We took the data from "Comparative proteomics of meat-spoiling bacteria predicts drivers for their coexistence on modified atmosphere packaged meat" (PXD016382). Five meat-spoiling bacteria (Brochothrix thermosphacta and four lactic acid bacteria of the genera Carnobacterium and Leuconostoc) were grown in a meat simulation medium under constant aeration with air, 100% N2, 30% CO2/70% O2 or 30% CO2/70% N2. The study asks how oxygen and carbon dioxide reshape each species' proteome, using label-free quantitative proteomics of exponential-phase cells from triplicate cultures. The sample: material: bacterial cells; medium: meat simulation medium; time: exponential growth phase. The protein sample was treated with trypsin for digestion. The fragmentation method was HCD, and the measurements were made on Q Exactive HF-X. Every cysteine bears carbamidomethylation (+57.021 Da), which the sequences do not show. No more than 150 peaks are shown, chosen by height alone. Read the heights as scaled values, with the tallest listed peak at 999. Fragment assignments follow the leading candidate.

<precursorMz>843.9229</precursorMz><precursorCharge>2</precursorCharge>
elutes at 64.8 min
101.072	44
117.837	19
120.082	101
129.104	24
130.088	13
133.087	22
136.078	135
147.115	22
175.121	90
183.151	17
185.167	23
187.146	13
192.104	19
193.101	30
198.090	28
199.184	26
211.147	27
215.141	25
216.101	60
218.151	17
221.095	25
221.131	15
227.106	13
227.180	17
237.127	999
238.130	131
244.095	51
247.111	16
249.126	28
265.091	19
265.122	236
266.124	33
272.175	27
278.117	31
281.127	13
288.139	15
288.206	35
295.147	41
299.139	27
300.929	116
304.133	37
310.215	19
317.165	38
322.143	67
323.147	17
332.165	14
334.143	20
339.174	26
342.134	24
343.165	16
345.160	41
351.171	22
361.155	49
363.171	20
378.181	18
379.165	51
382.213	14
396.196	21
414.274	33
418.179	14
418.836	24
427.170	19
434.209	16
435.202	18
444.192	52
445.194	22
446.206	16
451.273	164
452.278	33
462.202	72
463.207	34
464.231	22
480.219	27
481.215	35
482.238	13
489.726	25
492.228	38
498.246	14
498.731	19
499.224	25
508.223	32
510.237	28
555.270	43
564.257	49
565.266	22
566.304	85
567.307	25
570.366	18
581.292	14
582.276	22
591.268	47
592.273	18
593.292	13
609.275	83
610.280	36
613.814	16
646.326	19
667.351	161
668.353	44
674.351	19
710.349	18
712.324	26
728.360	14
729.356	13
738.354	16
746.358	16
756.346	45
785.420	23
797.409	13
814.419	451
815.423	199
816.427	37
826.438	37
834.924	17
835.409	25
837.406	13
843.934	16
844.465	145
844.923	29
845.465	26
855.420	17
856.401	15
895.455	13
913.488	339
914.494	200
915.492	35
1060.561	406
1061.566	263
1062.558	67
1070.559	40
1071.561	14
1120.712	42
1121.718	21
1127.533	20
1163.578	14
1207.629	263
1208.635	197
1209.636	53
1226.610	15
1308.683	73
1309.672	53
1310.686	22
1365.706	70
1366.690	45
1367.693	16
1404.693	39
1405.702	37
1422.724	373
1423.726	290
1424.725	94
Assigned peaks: 175.12 -> y1 +R; 288.21 -> y2 +L; 451.27 -> y3 +Y; 566.30 -> y4 +D; 667.35 -> y5 +T; 814.42 -> y6 +F; 913.49 -> y7 +V; 1060.56 -> y8 +F; 1207.63 -> y9 +F; 1308.68 -> y10 +T; 1365.71 -> y11 +G; 1422.72 -> y12 +G; 265.12 -> b2 +TY; 322.14 -> b3 +G; 379.17 -> b4 +G; 480.22 -> b5 +T; 646.33 -> y10-NH3 2+; 674.35 -> y11-H2O 2+; 247.11 -> b2-H2O; 304.13 -> b3-H2O; 361.16 -> b4-H2O; 462.20 -> b5-H2O; 609.28 -> b6-H2O; 756.35 -> b7-H2O; 855.42 -> b8-H2O; 237.13 -> a2; 351.17 -> a4; 834.92 -> prec-H2O 2+; 835.41 -> prec-NH3 2+; 193.10 -> int. YG-CO; 198.09 -> int. GGT-H2O; 216.10 -> int. GGT; 221.10 -> int. YG; 221.13 -> int. TF-CO; 249.13 -> int. TF; 278.12 -> int. YGG; 295.15 -> int. FF; 363.17 -> int. GGTF; 396.20 -> int. TFF; 120.08 -> F immonium; 136.08 -> Y immonium; 238.13 -> a2 M+1; 266.12 -> b2 M+1; 323.15 -> b3 M+1; 452.28 -> y3 M+1; 463.21 -> b5-H2O M+1; 567.31 -> y4 M+1; 610.28 -> b6-H2O M+1; 668.35 -> y5 M+1; 815.42 -> y6 M+1; 816.43 -> y6 M+2; 914.49 -> y7 M+1; 915.49 -> y7 M+2; 1061.57 -> y8 M+1; 1208.64 -> y9 M+1; 1209.64 -> y9 M+2; 1423.73 -> y12 M+1; 1424.73 -> y12 M+2
Putative peptide: TYGGTFFVFTDYLR
Posterior probability: 99%
Modified residues: none
Calculated monoisotopic mass: 1685.8090 Da
Matched intensity: 73%
Bond coverage: 12 of 13
From protein: Transketolase (tkt, A0AAW8R8E8)
Residues: 428-441
Taxon: Carnobacterium divergens
Observed mass: 1685.831 Da
Residues whose order the peaks leave open: T1-Y2